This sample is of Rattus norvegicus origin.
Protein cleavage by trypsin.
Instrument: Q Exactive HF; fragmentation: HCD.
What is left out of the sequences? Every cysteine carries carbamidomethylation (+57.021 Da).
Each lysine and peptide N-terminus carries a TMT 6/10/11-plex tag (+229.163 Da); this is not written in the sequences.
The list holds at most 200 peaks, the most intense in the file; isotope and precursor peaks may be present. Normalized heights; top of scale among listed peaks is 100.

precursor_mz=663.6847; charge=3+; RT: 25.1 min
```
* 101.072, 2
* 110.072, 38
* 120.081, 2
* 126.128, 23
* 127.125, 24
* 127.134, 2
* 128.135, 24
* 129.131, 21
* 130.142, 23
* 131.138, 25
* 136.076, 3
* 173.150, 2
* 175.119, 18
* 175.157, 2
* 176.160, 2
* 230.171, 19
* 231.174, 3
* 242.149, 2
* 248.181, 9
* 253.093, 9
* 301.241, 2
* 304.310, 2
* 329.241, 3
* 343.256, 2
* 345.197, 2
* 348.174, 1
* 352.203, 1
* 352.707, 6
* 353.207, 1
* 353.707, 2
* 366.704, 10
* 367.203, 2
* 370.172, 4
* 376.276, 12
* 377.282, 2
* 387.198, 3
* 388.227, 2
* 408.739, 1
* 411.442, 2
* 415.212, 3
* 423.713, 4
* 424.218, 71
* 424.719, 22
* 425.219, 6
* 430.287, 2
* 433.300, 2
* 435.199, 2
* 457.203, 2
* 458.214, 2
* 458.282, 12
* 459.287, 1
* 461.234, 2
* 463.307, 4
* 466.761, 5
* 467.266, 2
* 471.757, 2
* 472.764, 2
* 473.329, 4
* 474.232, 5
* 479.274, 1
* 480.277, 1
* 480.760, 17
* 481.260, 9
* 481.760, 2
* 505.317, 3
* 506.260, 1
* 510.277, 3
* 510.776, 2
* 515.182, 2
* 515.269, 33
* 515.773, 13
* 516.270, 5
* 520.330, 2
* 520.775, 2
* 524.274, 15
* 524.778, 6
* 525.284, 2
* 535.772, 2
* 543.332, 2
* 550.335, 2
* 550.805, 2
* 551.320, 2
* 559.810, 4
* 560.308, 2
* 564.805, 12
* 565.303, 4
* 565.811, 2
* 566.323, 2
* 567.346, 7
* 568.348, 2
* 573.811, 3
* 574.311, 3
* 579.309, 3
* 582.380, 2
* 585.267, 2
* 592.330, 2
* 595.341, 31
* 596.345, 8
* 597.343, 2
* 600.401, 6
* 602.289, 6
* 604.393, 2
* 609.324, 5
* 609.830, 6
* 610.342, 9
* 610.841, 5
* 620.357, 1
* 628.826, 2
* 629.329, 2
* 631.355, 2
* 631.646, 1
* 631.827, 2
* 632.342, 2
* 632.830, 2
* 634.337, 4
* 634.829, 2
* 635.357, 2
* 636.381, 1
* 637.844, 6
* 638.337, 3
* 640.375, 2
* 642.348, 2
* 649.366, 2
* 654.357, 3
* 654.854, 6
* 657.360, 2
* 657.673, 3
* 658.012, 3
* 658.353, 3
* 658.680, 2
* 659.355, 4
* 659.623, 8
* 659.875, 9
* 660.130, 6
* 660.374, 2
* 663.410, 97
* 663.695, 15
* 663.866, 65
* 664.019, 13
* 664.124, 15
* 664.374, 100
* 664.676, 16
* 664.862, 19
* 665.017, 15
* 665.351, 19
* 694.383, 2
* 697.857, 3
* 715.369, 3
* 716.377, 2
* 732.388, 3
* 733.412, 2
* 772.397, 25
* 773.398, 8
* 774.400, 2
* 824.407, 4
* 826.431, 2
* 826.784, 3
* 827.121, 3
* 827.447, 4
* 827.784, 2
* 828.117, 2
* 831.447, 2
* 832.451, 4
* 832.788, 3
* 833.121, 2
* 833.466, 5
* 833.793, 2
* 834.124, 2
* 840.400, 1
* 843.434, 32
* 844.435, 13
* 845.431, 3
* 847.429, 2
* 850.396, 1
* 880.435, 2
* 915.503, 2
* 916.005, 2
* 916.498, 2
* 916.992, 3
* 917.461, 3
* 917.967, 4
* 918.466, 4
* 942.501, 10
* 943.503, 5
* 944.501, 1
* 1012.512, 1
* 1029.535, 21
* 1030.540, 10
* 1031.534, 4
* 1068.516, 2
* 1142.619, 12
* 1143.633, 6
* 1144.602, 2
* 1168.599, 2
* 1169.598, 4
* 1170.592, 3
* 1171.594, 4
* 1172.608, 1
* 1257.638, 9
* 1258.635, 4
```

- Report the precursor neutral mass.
  Applying (m/z − 1.00728) × 3 yields 1988.032 Da.

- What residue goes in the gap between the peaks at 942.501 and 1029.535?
  The gap comes to 87.034. The residue that fits is serine (S), residue mass 87.032.

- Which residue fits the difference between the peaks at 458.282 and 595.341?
  The difference is 137.059, which corresponds to histidine (H), residue mass 137.059.

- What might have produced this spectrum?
  VEHHDLSVAGLQSPDR (prob. 99%)

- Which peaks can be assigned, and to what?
  424.218 [b5++] | 110.072 [immonium H] | 515.269 [y10++] | 843.434 [y8] | 595.341 [b3] | 772.397 [y7] | 131.138 [reporter ion] | 127.125 [reporter ion] | 128.135 [reporter ion] | 126.128 [reporter ion] | 130.142 [reporter ion] | 424.719 [b5++ M+1] | 1029.535 [y10] | 129.131 [reporter ion] | 230.171 [cleaved tag] | 175.119 [y1] | 480.760 [b6++] | 524.274 [b7++] | 515.773 [y10++ M+1] | 844.435 [y8 M+1] | 564.805 [b8-H2O++] | 1142.619 [y11] | 458.282 [b2] | 366.704 [b4++] | 942.501 [y9] | 1030.540 [y10 M+1] | 1257.638 [y12] | 253.093 [int(HD)] | 481.260 [b6++ M+1] | 773.398 [y7 M+1] | 596.345 [b3 M+1] | 567.346 [a3] | 425.219 [b5++ M+2] | 524.778 [b7++ M+1] | 602.289 [y5] | 1143.633 [y11 M+1] | 637.844 [b10++] | 609.830 [b9++ M+1] | 609.324 [b9++] | 474.232 [y4] | 943.503 [y9 M+1] | 516.270 [y10++ M+2] | 1258.635 [y12 M+1] | 370.172 [y3-NH3] | 565.303 [b8-H2O++ M+1] | 1031.534 [y10 M+2] | 573.811 [b8++] | 845.431 [y8 M+2] | 574.311 [b8++ M+1] | 387.198 [y3] | 715.369 [y6] | 697.857 [y13++] | 329.241 [b1] | 231.174 [cleaved tag M+1] | 415.212 [b5-H2O++] | 481.760 [b6++ M+2] | 367.203 [b4++ M+1] | 457.203 [y4-NH3] | 242.149 [int(LQ)] | 525.284 [b7++ M+2] | 694.383 [b11++] | 101.072 [immonium Q] | 568.348 [a3 M+1] | 301.241 [a1] | 629.329 [y12++] | 585.267 [y5-NH3] | 847.429 [b5] | 716.377 [y6 M+1] | 430.287 [a2] | 127.134 [reporter ion] | 774.400 [y7 M+2] | 471.757 [y9++] | 944.501 [y9 M+2] | 1012.512 [y10-NH3] | 506.260 [y10-H2O++] | 459.287 [b2 M+1]

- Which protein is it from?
  Rho guanine nucleotide exchange factor 12 (Arhgef12, Q5BMA6), residues 1164 to 1179.

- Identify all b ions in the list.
  b1, b2, b3, b4, b5, b6, b7, b8, b9, b10 and b11.

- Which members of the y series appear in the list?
  y1, y3, y4, y5, y6, y7, y8, y9, y10, y11, y12 and y13.